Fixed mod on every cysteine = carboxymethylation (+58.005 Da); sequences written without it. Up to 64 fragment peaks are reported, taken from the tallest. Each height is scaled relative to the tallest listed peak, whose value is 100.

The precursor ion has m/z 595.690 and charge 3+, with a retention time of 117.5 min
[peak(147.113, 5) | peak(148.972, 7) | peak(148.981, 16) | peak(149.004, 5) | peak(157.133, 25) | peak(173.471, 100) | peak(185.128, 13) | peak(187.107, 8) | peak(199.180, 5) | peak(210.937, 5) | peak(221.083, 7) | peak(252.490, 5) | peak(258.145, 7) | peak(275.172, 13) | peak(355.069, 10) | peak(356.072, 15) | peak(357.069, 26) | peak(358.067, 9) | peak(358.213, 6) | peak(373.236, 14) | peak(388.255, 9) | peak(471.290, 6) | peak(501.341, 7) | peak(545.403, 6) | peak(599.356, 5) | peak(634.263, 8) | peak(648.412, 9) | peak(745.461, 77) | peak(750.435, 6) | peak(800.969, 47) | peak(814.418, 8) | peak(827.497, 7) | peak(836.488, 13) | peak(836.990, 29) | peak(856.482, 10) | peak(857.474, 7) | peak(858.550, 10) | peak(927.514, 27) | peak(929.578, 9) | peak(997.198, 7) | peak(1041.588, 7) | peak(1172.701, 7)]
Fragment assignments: 745.461 = y6 | 800.969 = y14²⁺ | 927.514 = b9 | 157.133 = a2 | 373.236 = y6²⁺ | 185.128 = b2 | 275.172 = y2 | 836.488 = y15²⁺ | 856.482 = b8 | 858.550 = y7 | 648.412 = y5 | 929.578 = y8 | 388.255 = y3 | 827.497 = y15-H2O²⁺ | 1172.701 = y10 | 258.145 = y2-NH3 | 501.341 = y4 | 358.213 = int LPF | 750.435 = y13²⁺ | 599.356 = int PFLLQ | 147.113 = y1
First choice: LATDVLDKALPFLLQK (confident)
Mods: none | Formula: C84H141N19O23 | Monoisotopic mass: 1784.0448 Da | Intensity explained: 52% | Cleavages seen: 12 of 15 | Neutral mass: 1784.048 Da | Order not shown by the fragments: D4-L6, D7-K8

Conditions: Organism of origin: Sus scrofa. The sample: material: vocal fold; treatment: decellularized. Protease used: trypsin. Mass spectrometer used: Orbitrap Fusion.